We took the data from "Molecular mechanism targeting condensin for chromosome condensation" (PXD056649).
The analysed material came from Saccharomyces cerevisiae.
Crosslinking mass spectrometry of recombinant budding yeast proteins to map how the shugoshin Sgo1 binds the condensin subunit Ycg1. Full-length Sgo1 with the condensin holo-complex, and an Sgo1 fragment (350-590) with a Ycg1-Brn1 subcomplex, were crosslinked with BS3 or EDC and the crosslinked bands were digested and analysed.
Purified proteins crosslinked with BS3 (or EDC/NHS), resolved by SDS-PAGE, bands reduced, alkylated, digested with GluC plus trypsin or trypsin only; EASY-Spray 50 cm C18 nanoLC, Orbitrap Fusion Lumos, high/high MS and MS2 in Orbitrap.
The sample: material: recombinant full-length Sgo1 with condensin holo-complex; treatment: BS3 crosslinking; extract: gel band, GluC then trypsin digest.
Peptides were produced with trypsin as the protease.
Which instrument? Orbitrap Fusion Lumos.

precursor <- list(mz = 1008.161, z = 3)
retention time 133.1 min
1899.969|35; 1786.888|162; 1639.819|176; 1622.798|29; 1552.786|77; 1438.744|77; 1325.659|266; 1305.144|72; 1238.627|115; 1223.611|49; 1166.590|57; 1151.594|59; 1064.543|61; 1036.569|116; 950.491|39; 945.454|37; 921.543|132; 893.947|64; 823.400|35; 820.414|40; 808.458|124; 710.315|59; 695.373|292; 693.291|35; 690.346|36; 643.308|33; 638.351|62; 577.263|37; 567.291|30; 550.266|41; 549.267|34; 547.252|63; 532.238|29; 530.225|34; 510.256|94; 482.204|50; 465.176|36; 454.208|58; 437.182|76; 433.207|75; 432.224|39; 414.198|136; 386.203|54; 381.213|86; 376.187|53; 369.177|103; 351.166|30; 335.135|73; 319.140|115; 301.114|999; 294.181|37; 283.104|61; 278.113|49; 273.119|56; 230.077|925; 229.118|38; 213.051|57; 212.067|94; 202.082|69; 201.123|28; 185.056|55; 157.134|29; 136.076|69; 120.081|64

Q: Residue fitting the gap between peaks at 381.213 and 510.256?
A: The residue matching the gap of 129.043 is glutamate (E), residue mass 129.043.

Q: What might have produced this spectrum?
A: DNAIYNGFIDIFSNLSSDDLLGKESFK
Est. probability: 99%

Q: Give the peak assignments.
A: 120.081 imm(F) | 136.076 imm(Y) | 201.123 internal LS | 202.082 a2 | 212.067 b2-H2O | 213.051 b2-NH3 | 229.118 internal ID | 230.077 b2 | 273.119 a3 | 278.113 internal YN | 283.104 b3-H2O | 294.181 y2 | 301.114 b3 | 319.140 internal NGF | 335.135 internal YNG | 376.187 internal FID | 381.213 y3 | 386.203 a4 | 414.198 b4 | 432.224 internal NGFI | 433.207 internal GFID | 482.204 internal YNGF | 510.256 y4 | 549.267 a5 | 567.291 y10-H2O 2+ | 577.263 b5 | 638.351 y5 | 695.373 y6 | 808.458 y7 | 820.414 y15 2+ | 893.947 y16 2+ | 921.543 y8 | 950.491 y17 2+ | 1036.569 y9 | 1064.543 y19 2+ | 1151.594 y10 | 1166.590 y21 2+ | 1223.611 y22 2+ | 1238.627 y11 | 1305.144 y23 2+ | 1325.659 y12 | 1438.744 y13 | 1552.786 y14 | 1622.798 y15-NH3 | 1639.819 y15 | 1786.888 y16 | 1899.969 y17

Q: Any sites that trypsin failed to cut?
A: 1, located after K23.